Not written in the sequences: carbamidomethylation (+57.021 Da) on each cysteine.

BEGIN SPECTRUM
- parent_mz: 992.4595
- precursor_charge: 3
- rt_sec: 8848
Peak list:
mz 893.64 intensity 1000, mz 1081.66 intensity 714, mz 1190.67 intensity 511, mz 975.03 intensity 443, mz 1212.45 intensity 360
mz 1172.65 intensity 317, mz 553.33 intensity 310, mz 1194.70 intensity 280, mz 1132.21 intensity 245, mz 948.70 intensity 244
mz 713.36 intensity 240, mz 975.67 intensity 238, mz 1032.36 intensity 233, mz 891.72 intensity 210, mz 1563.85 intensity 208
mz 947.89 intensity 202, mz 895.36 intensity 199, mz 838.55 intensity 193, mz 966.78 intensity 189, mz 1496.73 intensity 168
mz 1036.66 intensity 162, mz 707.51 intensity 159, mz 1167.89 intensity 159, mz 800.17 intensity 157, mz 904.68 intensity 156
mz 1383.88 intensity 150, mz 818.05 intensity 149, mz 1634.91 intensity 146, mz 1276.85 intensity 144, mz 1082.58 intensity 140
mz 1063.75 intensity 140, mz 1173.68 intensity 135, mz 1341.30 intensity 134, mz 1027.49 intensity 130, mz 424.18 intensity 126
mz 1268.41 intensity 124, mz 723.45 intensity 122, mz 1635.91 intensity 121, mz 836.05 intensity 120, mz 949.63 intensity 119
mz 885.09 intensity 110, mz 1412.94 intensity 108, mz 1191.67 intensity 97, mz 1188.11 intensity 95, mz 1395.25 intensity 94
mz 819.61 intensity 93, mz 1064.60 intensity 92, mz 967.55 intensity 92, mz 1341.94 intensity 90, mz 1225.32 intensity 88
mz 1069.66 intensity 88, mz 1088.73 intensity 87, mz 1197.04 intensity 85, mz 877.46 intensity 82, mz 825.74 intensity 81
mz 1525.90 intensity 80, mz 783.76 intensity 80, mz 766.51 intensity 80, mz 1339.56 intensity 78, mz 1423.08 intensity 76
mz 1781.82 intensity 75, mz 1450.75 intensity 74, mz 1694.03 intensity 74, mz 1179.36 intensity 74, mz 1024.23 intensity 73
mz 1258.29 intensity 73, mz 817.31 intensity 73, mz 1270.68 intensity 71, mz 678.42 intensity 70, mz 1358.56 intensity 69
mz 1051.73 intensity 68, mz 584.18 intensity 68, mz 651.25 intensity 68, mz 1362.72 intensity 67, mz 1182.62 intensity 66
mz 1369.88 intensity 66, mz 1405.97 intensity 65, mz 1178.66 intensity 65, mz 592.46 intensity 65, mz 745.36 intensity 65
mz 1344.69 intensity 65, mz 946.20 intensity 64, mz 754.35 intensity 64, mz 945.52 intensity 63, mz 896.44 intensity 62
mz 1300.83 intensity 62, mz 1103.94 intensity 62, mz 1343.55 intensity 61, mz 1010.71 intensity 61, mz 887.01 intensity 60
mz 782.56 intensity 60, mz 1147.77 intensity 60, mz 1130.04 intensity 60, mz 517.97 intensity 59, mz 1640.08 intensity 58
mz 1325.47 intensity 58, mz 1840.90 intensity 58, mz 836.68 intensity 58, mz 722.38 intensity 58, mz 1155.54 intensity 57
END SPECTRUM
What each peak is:
| m/z | ion |
|---|---|
| 553.33 | y(4) |
| 723.45 | y(6) |
| 838.55 | y(7) |
| 967.55 | y(8) |
| 1081.66 | y(9) |
| 1194.70 | y(10) |
| 1412.94 | y(12) |
| 1525.90 | y(13) |
| 893.64 | y(15)^2+ |
| 975.03 | y(16)^2+ |
| 1032.36 | y(17)^2+ |
| 1088.73 | y(18)^2+ |
| 1132.21 | y(19)^2+ |
| 1197.04 | y(20)^2+ |
| 713.36 | b(6) |
| 1027.49 | b(9) |
| 1190.67 | b(10) |
| 1450.75 | b(12) |
| 1563.85 | b(13) |
| 1634.91 | b(14) |
| 818.05 | b(14)^2+ |
| 1781.82 | b(15) |
| 891.72 | b(15)^2+ |
| 1069.66 | b(18)^2+ |
| 1155.54 | b(20)^2+ |
| 1212.45 | b(21)^2+ |
| 1276.85 | b(22)^2+ |
| 836.05 | y(14)-H2O^2+ |
| 1172.65 | b(10)-H2O |
| 1270.68 | b(11)-NH3 |
| 1082.58 | y(9) iso1 |
| 1173.68 | b(10)-H2O iso1 |
| 1191.67 | b(10) iso1 |
| 1635.91 | b(14) iso1 |
Best hit: SYDAFESINYPYIAFINEDGIEYNK
Match confidence: 99%
Runners-up: none
Chemical formula: C138H191N29O45
Mass error: +0.6 ppm
Taxon: Bacillus subtilis
Stretches of unproven order: S1-F5, P11-Y12, Y23-K25

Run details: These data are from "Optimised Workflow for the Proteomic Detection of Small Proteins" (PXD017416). This sample is of Bacillus subtilis subsp. subtilis str. 168 origin. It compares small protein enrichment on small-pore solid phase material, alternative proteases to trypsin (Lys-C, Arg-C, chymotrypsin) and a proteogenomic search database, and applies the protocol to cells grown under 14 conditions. The protein sample was treated with trypsin for digestion. Ions fragmented via CID. Expect fragment mass errors of up to 0.5 m/z.